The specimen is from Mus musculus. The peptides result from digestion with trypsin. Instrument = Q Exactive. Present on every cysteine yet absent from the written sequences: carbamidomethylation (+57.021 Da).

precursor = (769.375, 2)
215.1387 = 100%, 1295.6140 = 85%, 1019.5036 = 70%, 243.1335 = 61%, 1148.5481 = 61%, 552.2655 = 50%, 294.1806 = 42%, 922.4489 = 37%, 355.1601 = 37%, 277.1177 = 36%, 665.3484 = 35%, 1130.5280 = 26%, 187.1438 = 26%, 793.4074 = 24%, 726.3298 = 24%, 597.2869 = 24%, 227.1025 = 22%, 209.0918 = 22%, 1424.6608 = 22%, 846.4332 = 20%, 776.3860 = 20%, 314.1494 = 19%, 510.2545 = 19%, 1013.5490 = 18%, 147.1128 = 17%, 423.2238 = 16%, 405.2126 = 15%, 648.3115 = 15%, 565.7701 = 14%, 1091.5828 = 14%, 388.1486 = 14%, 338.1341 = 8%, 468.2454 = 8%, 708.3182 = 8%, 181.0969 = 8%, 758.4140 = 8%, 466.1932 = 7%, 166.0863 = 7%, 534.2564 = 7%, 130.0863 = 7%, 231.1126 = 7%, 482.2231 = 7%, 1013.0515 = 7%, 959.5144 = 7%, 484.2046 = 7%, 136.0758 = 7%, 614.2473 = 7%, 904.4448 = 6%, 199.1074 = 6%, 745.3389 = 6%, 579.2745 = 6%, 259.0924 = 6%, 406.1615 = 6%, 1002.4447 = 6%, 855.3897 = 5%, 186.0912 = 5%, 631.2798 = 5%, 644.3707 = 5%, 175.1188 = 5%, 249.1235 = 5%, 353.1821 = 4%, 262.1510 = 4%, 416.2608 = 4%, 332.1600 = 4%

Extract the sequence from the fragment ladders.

Precursor record: m/z 769.375 | charge 2+ | neutral mass 1536.735 Da.

Starting from water plus a proton (19.018), the y series reads from the C-terminus:
y1 147.1128: +128.0950 = K
y2 294.1806: +147.0678 = F
y3 423.2238: +129.0432 = E
y4 552.2655: +129.0417 = E
y5 665.3484: +113.0829 = L/I
y6 793.4074: +128.0590 = Q
y7 922.4489: +129.0415 = E
y8 1019.5036: +97.0547 = P
y9 1148.5481: +129.0445 = a mass that would fit E
y10 1295.6140: +147.0659 = F
y11 1424.6608: +129.0468 = E
From the last y ion to the whole peptide (MH+): 113.08 = L/I

b series | from N-terminus | start H+ (1.007):
b2 243.1335: +242.1262 = perhaps E + L/I, or K + N (order unknown)
b 745.3389: +502.2054 = a gap, left open

Result: LEF[129.0445]PEQLEEFK, incomplete where a mass is shown. Read L as L or I.

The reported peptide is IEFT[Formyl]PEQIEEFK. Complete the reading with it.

129.0445 = T[Formyl] (calculated 129.043)
The whole peptide comes to 1536.735 Da, against 1536.735 measured.

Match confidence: good, 90%
Assignments:
mz,ion
147.1128,y1
294.1806,y2
423.2238,y3
552.2655,y4
665.3484,y5
793.4074,y6
922.4489,y7
1019.5036,y8
510.2545,y8 2+
1148.5481,y9
1295.6140,y10
648.3115,y10 2+
1424.6608,y11
243.1335,b2
745.3389,b6
130.0863,y1-NH3
405.2126,y3-H2O
534.2564,y4-H2O
776.3860,y6-NH3
904.4448,y7-H2O
1130.5280,y9-H2O
565.7701,y9-H2O 2+
855.3897,b7-H2O
215.1387,a2
199.1074,T[Formyl]P-CO internal
209.0918,T[Formyl]P-H2O internal
227.1025,T[Formyl]P internal
249.1235,EF-CO internal
259.0924,EE internal
277.1177,EF internal
355.1601,PEQ internal
388.1486,EFT[Formyl]-H2O internal
406.1615,EFT[Formyl] internal
468.2454,PEQI internal
484.2046,T[Formyl]PEQ internal
597.2869,PEQIE internal
726.3298,PEQIEE internal